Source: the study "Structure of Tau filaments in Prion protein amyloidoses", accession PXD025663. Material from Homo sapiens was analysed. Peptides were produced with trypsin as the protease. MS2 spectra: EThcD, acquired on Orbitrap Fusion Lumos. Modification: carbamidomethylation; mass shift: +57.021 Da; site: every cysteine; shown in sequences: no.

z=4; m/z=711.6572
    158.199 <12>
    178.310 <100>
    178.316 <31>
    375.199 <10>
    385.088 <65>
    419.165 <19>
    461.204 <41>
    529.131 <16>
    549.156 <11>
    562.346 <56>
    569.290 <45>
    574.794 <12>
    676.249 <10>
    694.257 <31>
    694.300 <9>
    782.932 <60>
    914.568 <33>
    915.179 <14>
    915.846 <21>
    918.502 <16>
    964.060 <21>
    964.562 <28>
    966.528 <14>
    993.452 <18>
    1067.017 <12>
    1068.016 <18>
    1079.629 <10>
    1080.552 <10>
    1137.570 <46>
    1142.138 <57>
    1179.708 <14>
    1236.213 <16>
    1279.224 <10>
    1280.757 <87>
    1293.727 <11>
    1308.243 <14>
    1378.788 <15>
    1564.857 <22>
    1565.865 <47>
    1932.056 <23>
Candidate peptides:
1. RPPPPRPVAPPTRPAPPQRPPPPSGAR (probable, 90%)
Modified residues: none
Chemical formula: C128H207N43O31
Calculated mass: 2842.5943 Da
Precursor mass error: +1.9 ppm
Backbone bonds with an ion: 7 of 26
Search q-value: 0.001
Protein match: Synaptojanin-1 (SYNJ1, O43426)
Taxon: Homo sapiens
Peak identities:
c12 1280.757
z15^2+ 782.932
z22^2+ 1142.138
c5 562.346
z15+H 1565.865
c8 914.568
c18^2+ iso1 964.562
z19+H 1932.056
z15 1564.857
c18^2+ 964.060
c23^2+ 1236.213
z9 918.502
c25^2+ 1308.243
c11 1179.708
z4+H 375.199